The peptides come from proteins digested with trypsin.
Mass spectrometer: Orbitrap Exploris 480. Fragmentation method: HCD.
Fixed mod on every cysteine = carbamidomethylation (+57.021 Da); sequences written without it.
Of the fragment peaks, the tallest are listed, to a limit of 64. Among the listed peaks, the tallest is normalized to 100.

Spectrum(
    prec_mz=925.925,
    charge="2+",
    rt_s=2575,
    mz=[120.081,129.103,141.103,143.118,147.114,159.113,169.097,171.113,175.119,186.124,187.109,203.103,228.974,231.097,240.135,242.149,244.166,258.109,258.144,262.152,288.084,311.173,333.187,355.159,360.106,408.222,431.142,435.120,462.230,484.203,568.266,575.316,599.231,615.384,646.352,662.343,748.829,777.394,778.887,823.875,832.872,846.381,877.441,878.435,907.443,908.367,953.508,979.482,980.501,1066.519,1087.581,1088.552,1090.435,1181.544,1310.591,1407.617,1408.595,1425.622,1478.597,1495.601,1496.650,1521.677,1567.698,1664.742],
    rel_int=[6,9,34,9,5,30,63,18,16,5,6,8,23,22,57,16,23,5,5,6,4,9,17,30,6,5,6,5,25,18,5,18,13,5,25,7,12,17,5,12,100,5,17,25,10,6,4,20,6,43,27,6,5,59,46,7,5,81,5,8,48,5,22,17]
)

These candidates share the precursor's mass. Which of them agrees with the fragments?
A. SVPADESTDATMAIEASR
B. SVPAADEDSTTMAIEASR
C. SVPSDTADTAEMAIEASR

B
Match counts for b and y ions: 14 for A, 19 for B and 11 for C.

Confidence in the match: 99%
Interpreted peaks:
mz,ion
832.872,y16^2+
1425.622,y13
169.097,b2-18
1181.544,y11
240.135,int. PAA
1496.650,y14
1310.591,y12
1066.519,y10
159.113,a2
355.159,int. PAAD
646.352,y6
878.435,y8
462.230,y4
1567.698,y15
979.482,y9
484.203,int. PAADE
575.316,y5
333.187,y3
777.394,y7
1664.742,y16
175.119,y1
599.231,int. PAADED
748.829,y14^2+
823.875,y16-18^2+
203.103,int. TT
1407.617,y13-18
360.106,int. DED
262.152,y2
431.142,int. ADED
187.109,b2
258.109,int. AAD
408.222,b5-18
1408.595,y13-17